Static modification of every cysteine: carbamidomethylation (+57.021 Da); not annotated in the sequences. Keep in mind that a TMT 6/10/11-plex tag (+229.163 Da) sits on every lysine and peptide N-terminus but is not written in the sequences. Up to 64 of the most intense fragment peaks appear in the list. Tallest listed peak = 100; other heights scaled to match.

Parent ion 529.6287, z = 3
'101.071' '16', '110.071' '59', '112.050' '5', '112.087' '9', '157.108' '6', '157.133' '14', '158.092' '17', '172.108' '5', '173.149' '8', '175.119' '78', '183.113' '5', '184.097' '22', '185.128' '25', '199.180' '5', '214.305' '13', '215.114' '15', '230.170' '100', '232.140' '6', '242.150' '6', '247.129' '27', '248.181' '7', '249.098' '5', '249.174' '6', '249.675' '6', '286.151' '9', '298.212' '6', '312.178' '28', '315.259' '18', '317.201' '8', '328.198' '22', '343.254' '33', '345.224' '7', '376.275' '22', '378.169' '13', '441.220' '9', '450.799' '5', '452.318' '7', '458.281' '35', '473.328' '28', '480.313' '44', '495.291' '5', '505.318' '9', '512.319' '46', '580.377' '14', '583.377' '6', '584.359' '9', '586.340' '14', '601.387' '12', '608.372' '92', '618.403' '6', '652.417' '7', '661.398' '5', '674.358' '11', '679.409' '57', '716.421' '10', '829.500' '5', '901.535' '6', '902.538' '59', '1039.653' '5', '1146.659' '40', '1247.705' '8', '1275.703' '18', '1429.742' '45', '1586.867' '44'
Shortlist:
1) LKAEMDEHR - near certain, 99%
Precursor error: -0.6 ppm; Intensity explained: 37%; Bonds covered: 5 of 8; Observed mass: 1585.864 Da; Residues the ladder does not order: K2-E4, M5-D6
Ions assigned: 230.170: intact tag; 175.119: y1+; 110.071: imm(H); 1586.867: precursor+; 1146.659: b6+; 343.254: b1+; 312.178: y2+; 1275.703: b7+; 315.259: a1+; 158.092: y1-NH3+; 441.220: y3+; 112.087: imm(R-NH3); 1247.705: a7+; 157.108: y1-H2O+; 450.799: b4++

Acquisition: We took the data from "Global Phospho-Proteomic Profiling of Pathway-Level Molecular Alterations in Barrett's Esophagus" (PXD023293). Species sampled: Homo sapiens. Sample details: material: esophageal biopsy; multiplexed: Barrett's esophagus, paired adjacent normal and non-Barrett's control biopsies. The digestion used trypsin. MS used: Q Exactive HF-X. The peak lists were processed by MaxQuant, which moves fragments of known charge to their 1+ m/z.